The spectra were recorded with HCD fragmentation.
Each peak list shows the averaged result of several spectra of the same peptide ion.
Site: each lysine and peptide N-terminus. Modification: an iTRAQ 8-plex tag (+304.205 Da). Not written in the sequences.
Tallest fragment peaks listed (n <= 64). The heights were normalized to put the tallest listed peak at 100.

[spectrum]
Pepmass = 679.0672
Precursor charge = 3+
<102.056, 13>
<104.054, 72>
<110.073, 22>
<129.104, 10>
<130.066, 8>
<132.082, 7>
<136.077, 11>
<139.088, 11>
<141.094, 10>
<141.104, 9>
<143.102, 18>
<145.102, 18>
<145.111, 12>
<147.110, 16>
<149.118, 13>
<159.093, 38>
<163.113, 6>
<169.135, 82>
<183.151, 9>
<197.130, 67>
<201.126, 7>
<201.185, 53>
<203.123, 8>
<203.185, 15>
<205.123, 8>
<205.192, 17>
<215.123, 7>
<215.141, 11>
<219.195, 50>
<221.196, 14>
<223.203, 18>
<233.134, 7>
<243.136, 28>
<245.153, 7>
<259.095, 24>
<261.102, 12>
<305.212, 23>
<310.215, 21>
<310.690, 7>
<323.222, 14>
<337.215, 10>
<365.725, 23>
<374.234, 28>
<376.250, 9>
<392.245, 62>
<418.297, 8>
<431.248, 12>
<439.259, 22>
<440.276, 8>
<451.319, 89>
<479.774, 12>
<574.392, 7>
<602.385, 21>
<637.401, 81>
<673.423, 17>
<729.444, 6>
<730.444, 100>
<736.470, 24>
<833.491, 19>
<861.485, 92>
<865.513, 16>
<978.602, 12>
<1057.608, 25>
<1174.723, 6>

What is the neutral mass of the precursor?
That works out to 2034.180 Da: (m/z − 1.00728) × 3.

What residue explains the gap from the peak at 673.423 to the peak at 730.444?
The peaks are 57.021 apart, matching glycine (G) with residue mass 57.021.

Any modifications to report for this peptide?
No reportable modification.

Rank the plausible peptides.
SPIAGMPVLEVWK
P(correct): 99%

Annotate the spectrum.
451.32 (y1+), 637.40 (y2+), 736.47 (y3+), 865.51 (y4+), 978.60 (y5+), 1174.72 (y7+), 392.25 (b1+), 602.39 (b3+), 673.42 (b4+), 730.44 (b5+), 861.49 (b6+), 1057.61 (b8+), 310.69 (y2-NH3++), 574.39 (a3+), 833.49 (a6+), 169.14 (internal PV-CO), 197.13 (internal PV), 215.14 (internal LE-CO), 243.14 (internal LE), 310.22 (internal PVL), 439.26 (internal PVLE), 102.06 (imm. E), 104.05 (imm. M), 159.09 (imm. W), 305.21 (cleaved tag)